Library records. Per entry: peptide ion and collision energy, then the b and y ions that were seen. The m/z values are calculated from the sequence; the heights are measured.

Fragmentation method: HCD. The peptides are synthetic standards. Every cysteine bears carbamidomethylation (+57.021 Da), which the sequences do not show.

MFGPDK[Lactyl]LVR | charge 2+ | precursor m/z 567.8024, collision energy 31
[
m/z: 175.119; relInt: 347; ion: y1
m/z: 274.187; relInt: 98; ion: y2
m/z: 279.116; relInt: 213; ion: b2
m/z: 336.138; relInt: 113; ion: b3
m/z: 387.271; relInt: 126; ion: y3
m/z: 400.237; relInt: 411; ion: y6 2+
m/z: 428.748; relInt: 193; ion: y7 2+
m/z: 431.212; relInt: 3; ion: b7 2+
m/z: 502.282; relInt: 82; ion: y8 2+
m/z: 587.388; relInt: 195; ion: y4
m/z: 702.414; relInt: 102; ion: y5
m/z: 748.333; relInt: 12; ion: b6
m/z: 799.467; relInt: 235; ion: y6
m/z: 856.489; relInt: 999; ion: y7
m/z: 1003.557; relInt: 233; ion: y8
]

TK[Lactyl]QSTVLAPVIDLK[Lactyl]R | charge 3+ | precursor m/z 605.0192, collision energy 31
[
m/z: 175.119; relInt: 255; ion: y1
m/z: 302.171; relInt: 98; ion: b2
m/z: 302.177; relInt: 98; ion: y4 2+
m/z: 309.658; relInt: 5; ion: b5 2+
m/z: 358.719; relInt: 30; ion: y5 2+
m/z: 359.193; relInt: 81; ion: b6 2+
m/z: 375.235; relInt: 54; ion: y2
m/z: 408.253; relInt: 3; ion: y6 2+
m/z: 415.735; relInt: 104; ion: b7 2+
m/z: 430.230; relInt: 138; ion: b3
m/z: 451.253; relInt: 28; ion: b8 2+
m/z: 456.779; relInt: 515; ion: y7 2+
m/z: 488.319; relInt: 225; ion: y3
m/z: 492.298; relInt: 91; ion: y8 2+
m/z: 499.779; relInt: 20; ion: b9 2+
m/z: 517.262; relInt: 29; ion: b4
m/z: 598.374; relInt: 2; ion: y10 2+
m/z: 603.346; relInt: 398; ion: y4
m/z: 618.309; relInt: 77; ion: b5
m/z: 692.414; relInt: 5; ion: y12 2+
m/z: 716.430; relInt: 601; ion: y5
m/z: 717.378; relInt: 482; ion: b6
m/z: 815.499; relInt: 196; ion: y6
m/z: 830.462; relInt: 72; ion: b7
m/z: 901.499; relInt: 49; ion: b8
m/z: 912.551; relInt: 999; ion: y7
m/z: 983.588; relInt: 92; ion: y8
m/z: 1096.672; relInt: 24; ion: y9
]

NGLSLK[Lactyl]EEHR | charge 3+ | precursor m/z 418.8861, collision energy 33
[
m/z: 156.593; relInt: 27; ion: y2 2+
m/z: 172.072; relInt: 190; ion: b2
m/z: 175.119; relInt: 602; ion: y1
m/z: 221.114; relInt: 9; ion: y3 2+
m/z: 285.156; relInt: 63; ion: b3
m/z: 285.635; relInt: 21; ion: y4 2+
m/z: 312.178; relInt: 508; ion: y2
m/z: 372.188; relInt: 18; ion: b4
m/z: 385.693; relInt: 644; ion: y5 2+
m/z: 441.220; relInt: 325; ion: y3
m/z: 442.235; relInt: 215; ion: y6 2+
m/z: 485.751; relInt: 328; ion: y7 2+
m/z: 542.293; relInt: 20; ion: y8 2+
m/z: 570.263; relInt: 828; ion: y4
m/z: 570.804; relInt: 14; ion: y9 2+
m/z: 770.379; relInt: 999; ion: y5
m/z: 883.463; relInt: 123; ion: y6
m/z: 970.495; relInt: 199; ion: y7
]

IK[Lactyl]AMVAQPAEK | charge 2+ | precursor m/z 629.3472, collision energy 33
[
m/z: 147.113; relInt: 52; ion: y1
m/z: 276.155; relInt: 44; ion: y2
m/z: 314.207; relInt: 445; ion: b2
m/z: 343.699; relInt: 6; ion: b6 2+
m/z: 347.193; relInt: 33; ion: y3
m/z: 385.245; relInt: 319; ion: b3
m/z: 444.245; relInt: 999; ion: y4
m/z: 516.285; relInt: 41; ion: b4
m/z: 572.304; relInt: 76; ion: y5
m/z: 572.805; relInt: 61; ion: y10 2+
m/z: 615.353; relInt: 23; ion: b5
m/z: 643.341; relInt: 289; ion: y6
m/z: 686.391; relInt: 18; ion: b6
m/z: 742.409; relInt: 243; ion: y7
m/z: 814.449; relInt: 23; ion: b7
m/z: 873.450; relInt: 428; ion: y8
m/z: 944.487; relInt: 981; ion: y9
m/z: 1144.603; relInt: 113; ion: y10
]

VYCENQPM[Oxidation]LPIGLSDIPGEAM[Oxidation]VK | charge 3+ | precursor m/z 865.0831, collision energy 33
[
m/z: 147.113; relInt: 76; ion: y1
m/z: 246.181; relInt: 30; ion: y2
m/z: 263.139; relInt: 59; ion: b2
m/z: 297.152; relInt: 13; ion: y5 2+
m/z: 374.189; relInt: 135; ion: y7 2+
m/z: 393.217; relInt: 46; ion: y3
m/z: 464.254; relInt: 90; ion: y4
m/z: 593.296; relInt: 23; ion: y5
m/z: 650.318; relInt: 86; ion: y6
m/z: 721.882; relInt: 62; ion: y14 2+
m/z: 747.371; relInt: 999; ion: y7
m/z: 860.455; relInt: 127; ion: y8
m/z: 900.468; relInt: 56; ion: y17 2+
m/z: 975.482; relInt: 91; ion: y9
m/z: 1062.514; relInt: 198; ion: y10
m/z: 1175.598; relInt: 38; ion: y11
m/z: 1232.619; relInt: 173; ion: y12
m/z: 1345.703; relInt: 21; ion: y13
m/z: 1442.756; relInt: 123; ion: y14
]

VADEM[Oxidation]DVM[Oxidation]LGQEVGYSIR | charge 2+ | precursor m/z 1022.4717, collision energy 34
[
m/z: 171.113; relInt: 78; ion: b2
m/z: 175.119; relInt: 270; ion: y1
m/z: 286.140; relInt: 125; ion: b3
m/z: 288.203; relInt: 66; ion: y2
m/z: 375.235; relInt: 290; ion: y3
m/z: 415.182; relInt: 55; ion: b4
m/z: 538.298; relInt: 56; ion: y4
m/z: 595.320; relInt: 538; ion: y5
m/z: 677.245; relInt: 218; ion: b6
m/z: 694.388; relInt: 288; ion: y6
m/z: 776.313; relInt: 54; ion: b7
m/z: 823.431; relInt: 184; ion: y7
m/z: 923.349; relInt: 38; ion: b8
m/z: 951.489; relInt: 129; ion: y8
m/z: 1008.511; relInt: 999; ion: y9
m/z: 1121.595; relInt: 538; ion: y10
m/z: 1268.630; relInt: 330; ion: y11
m/z: 1367.699; relInt: 78; ion: y12
m/z: 1482.726; relInt: 91; ion: y13
]

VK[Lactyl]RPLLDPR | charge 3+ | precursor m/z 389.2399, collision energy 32
[
m/z: 175.119; relInt: 272; ion: y1
m/z: 228.650; relInt: 13; ion: b3 2+
m/z: 272.172; relInt: 999; ion: y2
m/z: 300.192; relInt: 37; ion: b2
m/z: 333.719; relInt: 67; ion: b5 2+
m/z: 387.199; relInt: 2; ion: y3
m/z: 433.764; relInt: 4; ion: y7 2+
m/z: 447.774; relInt: 195; ion: b7 2+
m/z: 456.293; relInt: 52; ion: b3
m/z: 500.283; relInt: 16; ion: y4
m/z: 533.822; relInt: 40; ion: y8 2+
m/z: 553.346; relInt: 14; ion: b4
m/z: 666.430; relInt: 43; ion: b5
m/z: 710.420; relInt: 3; ion: y6
m/z: 779.514; relInt: 14; ion: b6
m/z: 894.541; relInt: 2; ion: b7
]

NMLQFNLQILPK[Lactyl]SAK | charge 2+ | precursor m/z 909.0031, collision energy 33
[
m/z: 147.113; relInt: 85; ion: y1
m/z: 218.150; relInt: 27; ion: y2
m/z: 246.091; relInt: 274; ion: b2
m/z: 305.182; relInt: 107; ion: y3
m/z: 359.175; relInt: 213; ion: b3
m/z: 487.233; relInt: 59; ion: b4
m/z: 505.298; relInt: 39; ion: y4
m/z: 602.351; relInt: 999; ion: y5
m/z: 634.302; relInt: 57; ion: b5
m/z: 715.435; relInt: 289; ion: y6
m/z: 828.519; relInt: 123; ion: y7
m/z: 861.429; relInt: 37; ion: b7
m/z: 956.578; relInt: 114; ion: y8
m/z: 1069.662; relInt: 111; ion: y9
m/z: 1183.704; relInt: 152; ion: y10
m/z: 1330.773; relInt: 160; ion: y11
m/z: 1458.832; relInt: 62; ion: y12
]

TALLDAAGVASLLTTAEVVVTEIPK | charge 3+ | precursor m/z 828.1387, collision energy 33
[
m/z: 147.113; relInt: 164; ion: y1
m/z: 173.092; relInt: 466; ion: b2
m/z: 244.166; relInt: 999; ion: y2
m/z: 286.176; relInt: 465; ion: b3
m/z: 357.250; relInt: 160; ion: y3
m/z: 399.260; relInt: 95; ion: b4
m/z: 486.292; relInt: 96; ion: y4
m/z: 514.287; relInt: 84; ion: b5
m/z: 585.324; relInt: 61; ion: b6
m/z: 587.340; relInt: 195; ion: y5
m/z: 656.361; relInt: 129; ion: b7
m/z: 686.408; relInt: 256; ion: y6
m/z: 713.383; relInt: 150; ion: b8
m/z: 785.477; relInt: 307; ion: y7
m/z: 812.451; relInt: 191; ion: b9
m/z: 883.488; relInt: 60; ion: b10
m/z: 884.545; relInt: 213; ion: y8
m/z: 970.520; relInt: 74; ion: b11
m/z: 1013.588; relInt: 260; ion: y9
m/z: 1084.625; relInt: 223; ion: y10
m/z: 1185.672; relInt: 133; ion: y11
m/z: 1286.720; relInt: 231; ion: y12
m/z: 1399.804; relInt: 66; ion: y13
]

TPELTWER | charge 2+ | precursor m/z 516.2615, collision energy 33
[
m/z: 175.119; relInt: 236; ion: y1
m/z: 199.108; relInt: 453; ion: b2
m/z: 296.148; relInt: 18; ion: y4 2+
m/z: 304.162; relInt: 69; ion: y2
m/z: 328.150; relInt: 165; ion: b3
m/z: 441.234; relInt: 47; ion: b4
m/z: 465.738; relInt: 676; ion: y7 2+
m/z: 490.241; relInt: 231; ion: y3
m/z: 542.282; relInt: 11; ion: b5
m/z: 591.289; relInt: 690; ion: y4
m/z: 704.373; relInt: 950; ion: y5
m/z: 833.415; relInt: 999; ion: y6
m/z: 930.468; relInt: 234; ion: y7
]

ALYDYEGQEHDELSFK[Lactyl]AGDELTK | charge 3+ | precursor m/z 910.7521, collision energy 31
[
m/z: 147.113; relInt: 303; ion: y1
m/z: 185.128; relInt: 999; ion: b2
m/z: 248.160; relInt: 351; ion: y2
m/z: 348.192; relInt: 167; ion: b3
m/z: 361.245; relInt: 78; ion: y3
m/z: 463.219; relInt: 245; ion: b4
m/z: 467.248; relInt: 223; ion: y8 2+
m/z: 490.287; relInt: 398; ion: y4
m/z: 540.782; relInt: 44; ion: y9 2+
m/z: 584.298; relInt: 39; ion: y10 2+
m/z: 603.757; relInt: 4; ion: b10 2+
m/z: 605.314; relInt: 120; ion: y5
m/z: 626.282; relInt: 51; ion: b5
m/z: 662.336; relInt: 571; ion: y6
m/z: 725.792; relInt: 53; ion: b12 2+
m/z: 733.373; relInt: 935; ion: y7
m/z: 755.325; relInt: 12; ion: b6
m/z: 782.334; relInt: 41; ion: b13 2+
m/z: 825.850; relInt: 52; ion: b14 2+
m/z: 831.404; relInt: 112; ion: y14 2+
m/z: 895.926; relInt: 30; ion: y15 2+
m/z: 899.384; relInt: 9; ion: b15 2+
m/z: 933.489; relInt: 416; ion: y8
m/z: 940.405; relInt: 8; ion: b8
m/z: 988.466; relInt: 349; ion: y17 2+
m/z: 1034.960; relInt: 27; ion: b17 2+
m/z: 1052.987; relInt: 223; ion: y18 2+
m/z: 1069.447; relInt: 18; ion: b9
m/z: 1080.557; relInt: 328; ion: y9
m/z: 1134.519; relInt: 196; ion: y19 2+
m/z: 1167.589; relInt: 305; ion: y10
m/z: 1192.032; relInt: 454; ion: y20 2+
m/z: 1242.048; relInt: 4; ion: b21 2+
m/z: 1273.564; relInt: 308; ion: y21 2+
m/z: 1280.673; relInt: 114; ion: y11
m/z: 1321.533; relInt: 7; ion: b11
m/z: 1330.106; relInt: 25; ion: y22 2+
m/z: 1409.716; relInt: 26; ion: y12
m/z: 1450.576; relInt: 7; ion: b12
m/z: 1524.743; relInt: 82; ion: y13
m/z: 1563.660; relInt: 33; ion: b13
m/z: 1661.802; relInt: 51; ion: y14
m/z: 1797.760; relInt: 6; ion: b15
]

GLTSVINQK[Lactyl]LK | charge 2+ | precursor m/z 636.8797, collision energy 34
[
m/z: 147.113; relInt: 100; ion: y1
m/z: 171.113; relInt: 290; ion: b2
m/z: 260.197; relInt: 68; ion: y2
m/z: 272.160; relInt: 142; ion: b3
m/z: 359.193; relInt: 28; ion: b4
m/z: 408.253; relInt: 10; ion: y6 2+
m/z: 457.787; relInt: 11; ion: y7 2+
m/z: 458.261; relInt: 38; ion: b5
m/z: 460.313; relInt: 206; ion: y3
m/z: 571.345; relInt: 73; ion: b6
m/z: 588.372; relInt: 115; ion: y4
m/z: 685.388; relInt: 80; ion: b7
m/z: 702.414; relInt: 531; ion: y5
m/z: 815.499; relInt: 999; ion: y6
m/z: 914.567; relInt: 308; ion: y7
m/z: 1001.599; relInt: 360; ion: y8
m/z: 1102.647; relInt: 180; ion: y9
]

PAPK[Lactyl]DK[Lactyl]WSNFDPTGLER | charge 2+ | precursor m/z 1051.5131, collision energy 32
[
m/z: 169.097; relInt: 73; ion: b2
m/z: 175.119; relInt: 340; ion: y1
m/z: 266.150; relInt: 27; ion: b3
m/z: 304.162; relInt: 73; ion: y2
m/z: 417.246; relInt: 114; ion: y3
m/z: 466.266; relInt: 121; ion: b4
m/z: 474.267; relInt: 99; ion: y4
m/z: 568.273; relInt: 4; ion: y10 2+
m/z: 581.293; relInt: 75; ion: b5
m/z: 672.367; relInt: 757; ion: y6
m/z: 715.833; relInt: 18; ion: b11 2+
m/z: 761.370; relInt: 15; ion: y12 2+
m/z: 781.409; relInt: 61; ion: b6
m/z: 787.394; relInt: 84; ion: y7
m/z: 843.394; relInt: 18; ion: b14 2+
m/z: 934.463; relInt: 54; ion: y8
m/z: 967.468; relInt: 999; ion: y15 2+
m/z: 1002.987; relInt: 103; ion: y16 2+
m/z: 1048.506; relInt: 125; ion: y9
m/z: 1054.520; relInt: 7; ion: b8
m/z: 1135.538; relInt: 224; ion: y10
m/z: 1168.563; relInt: 12; ion: b9
m/z: 1321.617; relInt: 104; ion: y11
m/z: 1430.659; relInt: 108; ion: b11
m/z: 1521.733; relInt: 67; ion: y12
m/z: 1636.760; relInt: 159; ion: y13
m/z: 1685.781; relInt: 11; ion: b14
m/z: 1836.876; relInt: 8; ion: y14
m/z: 1927.907; relInt: 7; ion: b16
m/z: 1933.929; relInt: 18; ion: y15
]

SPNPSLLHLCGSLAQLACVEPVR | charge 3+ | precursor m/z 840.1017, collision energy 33
[
m/z: 175.119; relInt: 490; ion: y1
m/z: 185.092; relInt: 341; ion: b2
m/z: 186.124; relInt: 548; ion: y3 2+
m/z: 371.240; relInt: 466; ion: y3
m/z: 380.195; relInt: 70; ion: y6 2+
m/z: 500.283; relInt: 273; ion: y4
m/z: 599.351; relInt: 236; ion: y5
m/z: 632.311; relInt: 129; ion: b12 2+
m/z: 724.372; relInt: 118; ion: b14 2+
m/z: 759.382; relInt: 489; ion: y6
m/z: 788.401; relInt: 88; ion: b15 2+
m/z: 830.419; relInt: 999; ion: y7
m/z: 943.503; relInt: 522; ion: y8
m/z: 959.531; relInt: 95; ion: b9
m/z: 1071.562; relInt: 382; ion: y9
m/z: 1110.585; relInt: 296; ion: y20 2+
m/z: 1142.599; relInt: 407; ion: y10
m/z: 1167.606; relInt: 253; ion: y21 2+
m/z: 1399.736; relInt: 116; ion: y13
m/z: 1447.736; relInt: 132; ion: b14
m/z: 1559.767; relInt: 136; ion: y14
m/z: 1672.851; relInt: 156; ion: y15
]